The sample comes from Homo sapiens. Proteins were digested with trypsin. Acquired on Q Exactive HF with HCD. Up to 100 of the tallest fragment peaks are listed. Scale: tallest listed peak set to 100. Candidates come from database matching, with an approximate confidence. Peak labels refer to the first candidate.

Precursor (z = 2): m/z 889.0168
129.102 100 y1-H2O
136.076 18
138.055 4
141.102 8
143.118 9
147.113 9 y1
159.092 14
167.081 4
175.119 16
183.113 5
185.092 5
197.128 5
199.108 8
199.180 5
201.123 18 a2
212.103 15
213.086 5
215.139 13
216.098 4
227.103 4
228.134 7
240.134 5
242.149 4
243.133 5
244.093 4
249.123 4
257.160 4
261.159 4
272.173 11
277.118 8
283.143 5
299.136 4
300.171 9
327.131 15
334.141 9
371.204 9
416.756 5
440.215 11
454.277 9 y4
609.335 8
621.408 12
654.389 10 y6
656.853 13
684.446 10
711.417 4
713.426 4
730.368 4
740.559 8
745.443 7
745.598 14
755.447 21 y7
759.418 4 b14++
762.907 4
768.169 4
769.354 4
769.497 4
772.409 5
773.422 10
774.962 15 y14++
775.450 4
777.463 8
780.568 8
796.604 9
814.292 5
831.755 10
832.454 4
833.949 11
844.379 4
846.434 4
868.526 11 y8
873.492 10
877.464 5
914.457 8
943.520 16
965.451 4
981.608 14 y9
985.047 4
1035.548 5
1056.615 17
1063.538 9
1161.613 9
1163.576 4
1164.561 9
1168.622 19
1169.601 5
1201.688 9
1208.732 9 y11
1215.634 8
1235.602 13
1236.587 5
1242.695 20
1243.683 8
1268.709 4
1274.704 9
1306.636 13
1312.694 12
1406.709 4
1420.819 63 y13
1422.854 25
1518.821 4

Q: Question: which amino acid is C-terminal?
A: Residue: lysine (K).

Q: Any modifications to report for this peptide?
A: None.

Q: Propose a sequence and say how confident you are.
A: DLKPDNLLITSLGHIK
Probability correct: 99%